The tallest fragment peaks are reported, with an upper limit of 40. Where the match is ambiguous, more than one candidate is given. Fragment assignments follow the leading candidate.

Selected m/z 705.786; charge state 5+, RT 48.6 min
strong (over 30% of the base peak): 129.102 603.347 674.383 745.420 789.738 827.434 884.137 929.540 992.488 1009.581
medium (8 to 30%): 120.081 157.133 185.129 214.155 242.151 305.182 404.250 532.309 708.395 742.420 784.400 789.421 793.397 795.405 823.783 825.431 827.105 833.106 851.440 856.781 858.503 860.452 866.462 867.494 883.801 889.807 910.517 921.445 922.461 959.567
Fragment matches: 305.182 = y3; 404.250 = y4; 532.309 = y5; 603.347 = y6; 674.383 = y7; 745.420 = y8; 858.503 = y9; 929.540 = y10; 242.151 = b2; 795.405 = b20(3+); 833.106 = b21(3+); 889.807 = b23(3+); 129.102 = y1-18; 922.461 = b8-18; 825.431 = b14-17(2+); 214.155 = a2; 157.133 = LA-28 internal; 185.129 = LA internal; 120.081 = immonium F
Top candidate: QLAELEQQKEREALKEQFGQLVALAAAQVTGK [90%]
PTMs: none | Calculated monoisotopic mass: 3523.8998 Da | Source protein: ATP synthase subunit b (atpF, B2UNX8) | Protein positions: 124-155 | Protein's organism: Akkermansia muciniphila
Probable second peptide in the scan: GLVKWSAPAVLAQMDTLWK (3+, m/z 705.39): 742.420 = b7; 910.517 = b9; 921.445 = y7; 992.488 = y8; 1009.581 = b10

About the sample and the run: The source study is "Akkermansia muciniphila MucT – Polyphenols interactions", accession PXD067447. The sample under study is from Akkermansia muciniphila ATCC BAA-835. Conditions of this sample: strain: MucT (ATCC BAA-835); material: cells; medium: basal medium; treatment: vehicle control; time: 21 h. Proteins were digested with trypsin. For these measurements the instrument was Orbitrap Exploris 480 and fragmentation was done by HCD.